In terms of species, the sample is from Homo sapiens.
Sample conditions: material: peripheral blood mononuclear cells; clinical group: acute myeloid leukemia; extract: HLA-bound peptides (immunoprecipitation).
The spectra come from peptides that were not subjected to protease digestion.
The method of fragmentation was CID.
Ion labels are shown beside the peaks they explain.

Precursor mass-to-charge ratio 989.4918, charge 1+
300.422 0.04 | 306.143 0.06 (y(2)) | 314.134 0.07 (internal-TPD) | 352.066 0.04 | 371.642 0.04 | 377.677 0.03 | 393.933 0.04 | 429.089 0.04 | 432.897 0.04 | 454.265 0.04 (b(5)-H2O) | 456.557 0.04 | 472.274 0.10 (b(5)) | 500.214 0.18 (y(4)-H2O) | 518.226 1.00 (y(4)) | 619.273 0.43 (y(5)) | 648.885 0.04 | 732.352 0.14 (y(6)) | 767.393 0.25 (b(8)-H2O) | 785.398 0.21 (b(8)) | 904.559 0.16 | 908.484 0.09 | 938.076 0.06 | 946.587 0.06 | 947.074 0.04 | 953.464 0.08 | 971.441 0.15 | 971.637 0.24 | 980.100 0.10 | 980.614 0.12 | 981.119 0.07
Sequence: GTVITPDTW
Certainty: 99%
Mods: none; Molecular formula: C45H68N10O15; Monoisotopic mass: 988.4866 Da; Mass error: -2.1 ppm; Intensity explained: 62%; Bond coverage: 5 of 8; Source protein: Cysteine-rich PDZ-binding protein (CRIPT, Q9P021); Residues whose order the peaks leave open: G1-V3, P6-D7